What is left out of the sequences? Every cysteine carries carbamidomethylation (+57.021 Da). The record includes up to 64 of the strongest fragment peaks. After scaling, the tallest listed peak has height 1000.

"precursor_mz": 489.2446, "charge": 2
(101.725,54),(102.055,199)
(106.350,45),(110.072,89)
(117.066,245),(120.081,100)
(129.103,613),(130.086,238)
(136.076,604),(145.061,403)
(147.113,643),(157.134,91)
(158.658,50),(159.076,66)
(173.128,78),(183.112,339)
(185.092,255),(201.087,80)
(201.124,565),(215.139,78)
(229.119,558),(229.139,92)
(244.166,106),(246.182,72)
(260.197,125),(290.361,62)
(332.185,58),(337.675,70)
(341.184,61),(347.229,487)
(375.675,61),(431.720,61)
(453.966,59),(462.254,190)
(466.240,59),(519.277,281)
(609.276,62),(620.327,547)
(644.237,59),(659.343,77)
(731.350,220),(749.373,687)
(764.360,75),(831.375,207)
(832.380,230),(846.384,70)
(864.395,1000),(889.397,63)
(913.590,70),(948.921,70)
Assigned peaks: [(147.113, "y1"), (260.197, "y2"), (347.229, "y3"), (462.254, "y4"), (519.277, "y5"), (620.327, "y6"), (749.373, "y7"), (864.395, "y8"), (229.119, "b2"), (831.375, "b8"), (129.103, "y1-H2O"), (130.086, "y1-NH3"), (731.350, "y7-H2O"), (846.384, "y8-H2O"), (201.124, "a2"), (159.076, "int(TG)"), (102.055, "immonium E")]
Possible identities:
1) LDETGN[+0.9840]SLK: 0.99
Formula: C40H68N10O18; Calculated mass: 976.4713 Da; Precursor mass error: +3.4 ppm; Bond coverage: 8 of 8; Protein: DNA topoisomerase 2-alpha (TOP2A, P11388); Protein positions: 279-287; Neutral mass: 976.475 Da; Stretches of unproven order: none

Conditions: Species of origin: Homo sapiens. Conditions of this sample: material: colorectal tissue, microdissected cells (FFPE); clinical group: cancer. Peptides were generated by digestion with trypsin. Precursors were fragmented using HCD.